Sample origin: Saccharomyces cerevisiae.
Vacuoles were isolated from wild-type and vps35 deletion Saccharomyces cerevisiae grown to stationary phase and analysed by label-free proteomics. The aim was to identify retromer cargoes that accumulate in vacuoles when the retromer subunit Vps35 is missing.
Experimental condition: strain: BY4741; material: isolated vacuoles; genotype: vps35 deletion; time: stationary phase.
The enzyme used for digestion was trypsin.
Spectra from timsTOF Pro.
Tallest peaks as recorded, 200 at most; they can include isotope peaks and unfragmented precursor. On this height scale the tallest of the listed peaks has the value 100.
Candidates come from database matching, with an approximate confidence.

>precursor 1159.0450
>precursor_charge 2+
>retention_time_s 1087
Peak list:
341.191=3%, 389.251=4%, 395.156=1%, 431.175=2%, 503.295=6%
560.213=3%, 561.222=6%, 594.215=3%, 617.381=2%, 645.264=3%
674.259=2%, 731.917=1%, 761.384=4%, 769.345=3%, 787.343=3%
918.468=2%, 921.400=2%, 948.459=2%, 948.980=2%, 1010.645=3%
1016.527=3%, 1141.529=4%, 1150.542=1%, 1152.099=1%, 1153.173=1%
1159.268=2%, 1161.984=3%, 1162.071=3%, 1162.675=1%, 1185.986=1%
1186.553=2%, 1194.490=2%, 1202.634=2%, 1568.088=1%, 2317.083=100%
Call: EAETEGGIDDVNAVDGELNLTR
Estimated confidence: 0.90
Modified residues: none
Elemental formula: C94H153N27O41
Intensity explained: 69%
Bond coverage: 7 of 21
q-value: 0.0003
Protein: Polyamine transporter 4 (TPO4, Q12256)
Location: 559-580
Order not shown by the fragments: E1-T4, D9-A13, V14-L18, L20-R22
Fragment annotation:
389.251,y3
503.295,y4
1016.527,y9
431.175,b4
560.213,b5
674.259,b7
787.343,b8
769.345,b8-H2O
1150.542,precursor-NH3^2
2317.083,precursor